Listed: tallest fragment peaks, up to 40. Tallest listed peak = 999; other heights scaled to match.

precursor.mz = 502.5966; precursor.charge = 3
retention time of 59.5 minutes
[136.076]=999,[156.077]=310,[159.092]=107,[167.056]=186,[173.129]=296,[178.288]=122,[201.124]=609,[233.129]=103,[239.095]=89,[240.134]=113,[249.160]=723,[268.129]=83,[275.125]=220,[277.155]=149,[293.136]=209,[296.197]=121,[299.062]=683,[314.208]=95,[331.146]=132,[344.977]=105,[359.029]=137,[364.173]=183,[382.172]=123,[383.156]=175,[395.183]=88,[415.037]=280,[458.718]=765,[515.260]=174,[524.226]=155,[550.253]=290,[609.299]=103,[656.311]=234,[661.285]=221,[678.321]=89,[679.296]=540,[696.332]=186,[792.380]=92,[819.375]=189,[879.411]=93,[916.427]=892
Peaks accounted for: Y immonium 136.076; a2+ 249.160; b2+ 277.155; internal-LSL-H2O 296.197; internal-LSL 314.208; y7++ 458.718; y8++ 515.260; y5+ 656.311; y6+ 819.375; y7+ 916.427
Peptide candidates:
* YLSLLPYTDRHQ (very likely, 90%)
Modified residues: none; Formula: C69H104N18O20; Monoisotopic mass: 1504.7674 Da; Backbone bonds with an ion: 5 of 11; Protein's organism: Escherichia coli; Measured neutral mass: 1504.768 Da; Order not fixed by the main ion series: Y1-L2, S3-L4, T8-Q12

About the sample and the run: Sample organism: Escherichia coli. Sample conditions: run type: fraction series; strain: K12; material: affinity pull-down eluate from cell lysate; genotype: SPA-tagged rpoB; treatment: anti-FLAG pull-down, bait RpoB; extract: sulfo-SDA crosslinked tryptic peptides, peptide size exclusion fraction; fraction: SEC fraction 11. Enzyme used for proteolysis: trypsin. Note that the instrument was Orbitrap Fusion Lumos.